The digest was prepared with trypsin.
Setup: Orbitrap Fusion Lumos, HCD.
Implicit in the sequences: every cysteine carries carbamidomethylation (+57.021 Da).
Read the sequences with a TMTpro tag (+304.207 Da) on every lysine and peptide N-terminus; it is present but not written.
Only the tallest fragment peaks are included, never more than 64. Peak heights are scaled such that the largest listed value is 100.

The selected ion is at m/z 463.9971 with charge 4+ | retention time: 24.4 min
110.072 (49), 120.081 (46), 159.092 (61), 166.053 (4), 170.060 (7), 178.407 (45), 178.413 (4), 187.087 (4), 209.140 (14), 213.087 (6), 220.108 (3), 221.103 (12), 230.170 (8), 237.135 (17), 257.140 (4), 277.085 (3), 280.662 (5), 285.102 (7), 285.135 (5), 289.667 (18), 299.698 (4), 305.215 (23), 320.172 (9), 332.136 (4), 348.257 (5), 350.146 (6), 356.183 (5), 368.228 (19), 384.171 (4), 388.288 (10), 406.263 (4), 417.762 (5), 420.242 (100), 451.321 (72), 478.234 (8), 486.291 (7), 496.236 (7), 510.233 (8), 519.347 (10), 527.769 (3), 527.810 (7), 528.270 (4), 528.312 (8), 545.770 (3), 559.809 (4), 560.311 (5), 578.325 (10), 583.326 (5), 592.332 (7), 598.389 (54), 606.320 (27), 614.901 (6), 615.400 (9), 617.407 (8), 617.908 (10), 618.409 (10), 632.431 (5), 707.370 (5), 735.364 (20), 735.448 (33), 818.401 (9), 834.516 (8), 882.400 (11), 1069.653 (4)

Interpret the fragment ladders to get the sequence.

The precursor appears at m/z 463.9971 with charge 4+; its neutral mass is 1851.959 Da.

y series | from C-terminus | start H2O + H+ (19.018):
y1 451.321: +432.303 = K(+304.21)
y2 598.389: +147.068 = F
y3 735.448: +137.059 = H
y4 834.516: +99.068 = V
MH+ exceeds the last y ion by 1018.45, corresponding to a gap (residues unknown)

Series: b; read from: N-terminus; start: a proton (1.007):
b1 420.242: +419.235 = D with the terminal +304.21
b2 606.320: +186.078 = W
b3 735.364: +129.044 = E
b4 882.400: +147.036 = M(+15.99)

From b 882.400, y 834.516 and the neutral mass: 137.06 = H

Matched peptide: DWEM[+15.9949]HVHFK. Calculated mass: 1851.959 Da.

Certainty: almost certain, 99%
Peak identities: imm H at 110.072, imm F at 120.081, imm W at 159.092, int. HV-CO at 209.140, int. HV at 237.135, int. HF-CO at 257.140, int. EM[+15.9949] at 277.085, int. M[+15.9949]H at 285.102, int. HF at 285.135, y2++ at 299.698, intact tag at 305.215, y3++ at 368.228, int. M[+15.9949]HV at 384.171, y4++ at 417.762, b1+ at 420.242, y1+ at 451.321, y5++ at 486.291, b5++ at 510.233, y6-CH4SO++ at 527.810, y6-CH4SO++ M+1 at 528.312, y6++ at 559.809, y6++ M+1 at 560.311, a2+ at 578.325, y2+ at 598.389, b2+ at 606.320, a3+ at 707.370, b3+ at 735.364, y3+ at 735.448, b4-CH4SO+ at 818.401, y4+ at 834.516, b4+ at 882.400